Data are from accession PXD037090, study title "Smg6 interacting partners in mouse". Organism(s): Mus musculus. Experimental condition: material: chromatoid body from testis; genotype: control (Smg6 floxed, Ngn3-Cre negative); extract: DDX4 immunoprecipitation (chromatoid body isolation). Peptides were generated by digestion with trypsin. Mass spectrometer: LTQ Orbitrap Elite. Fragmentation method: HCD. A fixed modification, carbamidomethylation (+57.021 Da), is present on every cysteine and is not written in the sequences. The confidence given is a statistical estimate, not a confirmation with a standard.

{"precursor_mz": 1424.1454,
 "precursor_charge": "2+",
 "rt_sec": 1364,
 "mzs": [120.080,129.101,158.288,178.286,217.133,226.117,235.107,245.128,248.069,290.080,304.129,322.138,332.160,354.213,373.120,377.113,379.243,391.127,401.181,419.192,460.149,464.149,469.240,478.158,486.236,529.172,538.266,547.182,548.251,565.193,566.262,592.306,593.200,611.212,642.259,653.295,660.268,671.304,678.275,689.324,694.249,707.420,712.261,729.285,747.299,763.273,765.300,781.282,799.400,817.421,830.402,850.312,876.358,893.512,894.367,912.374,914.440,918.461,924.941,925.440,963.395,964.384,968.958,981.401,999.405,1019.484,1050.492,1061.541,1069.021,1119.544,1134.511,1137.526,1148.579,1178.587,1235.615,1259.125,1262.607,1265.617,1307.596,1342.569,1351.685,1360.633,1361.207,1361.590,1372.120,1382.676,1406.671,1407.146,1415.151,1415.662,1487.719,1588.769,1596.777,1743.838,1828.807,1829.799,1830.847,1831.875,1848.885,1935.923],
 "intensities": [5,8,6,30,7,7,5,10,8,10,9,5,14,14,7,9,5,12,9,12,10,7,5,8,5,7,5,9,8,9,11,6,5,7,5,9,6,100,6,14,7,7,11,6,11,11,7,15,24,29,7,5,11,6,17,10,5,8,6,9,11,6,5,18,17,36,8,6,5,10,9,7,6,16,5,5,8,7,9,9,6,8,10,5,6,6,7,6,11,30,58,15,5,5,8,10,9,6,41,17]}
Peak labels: {"y6": 671.30, "y7 +K": 799.40, "y9 +GY": 1019.48, "y10 +D": 1134.51, "y11 +K": 1262.61, "y13 +PQ": 1487.72, "y14 +T": 1588.77, "y16 +PY": 1848.89, "y16 2+": 924.94, "y17 +S": 1935.92, "b2 +FS": 235.11, "b3 +S": 322.14, "b5 +CE": 611.21, "b6 +T": 712.26, "b8 +SL": 912.37, "b9 +S": 999.41, "b16": 1828.81, "b20 2+": 1137.53, "y6-H2O": 653.30, "y16-NH3": 1831.88, "b3-H2O": 304.13, "b5-H2O": 593.20, "b6-H2O": 694.25, "b7-H2O": 781.28, "b8-H2O": 894.37, "b9-H2O": 981.40, "b12-H2O": 1342.57, "prec-H2O 2+": 1415.15, "int(PF-CO)": 217.13, "int(PQ)": 226.12, "int(PF)": 245.13, "int(SC)": 248.07, "int(CE)": 290.08, "int(PFS)": 332.16, "int(PQK)": 354.21, "int(CET-H2O)": 373.12, "int(SCE)": 377.11, "int(CET)": 391.13, "int(PFSS)": 419.19, "int(PQKD)": 469.24, "int(SCET)": 478.16, "int(PFSSF)": 566.26, "int(PQKDGY)": 689.32, "F immonium": 120.08, "y16 2+ isotope": 925.44, "prec-H2O 2+ isotope": 1415.66, "b16 isotope": 1829.80}
Proposed peptides:
* FSSCETSLSPYTPQKDGYKPFSSFS, almost certain, 99%
Elemental formula: C128H183N29O43S; Mass error: +0.6 ppm; Protein match: Protein maelstrom homolog (Mael, Q8BVN9); Observed mass: 2846.276 Da; Residues the ladder does not order: F1-S2, C4-E5, S7-L8, P10-Y11, P13-Q14, G17-Y18, F21-S25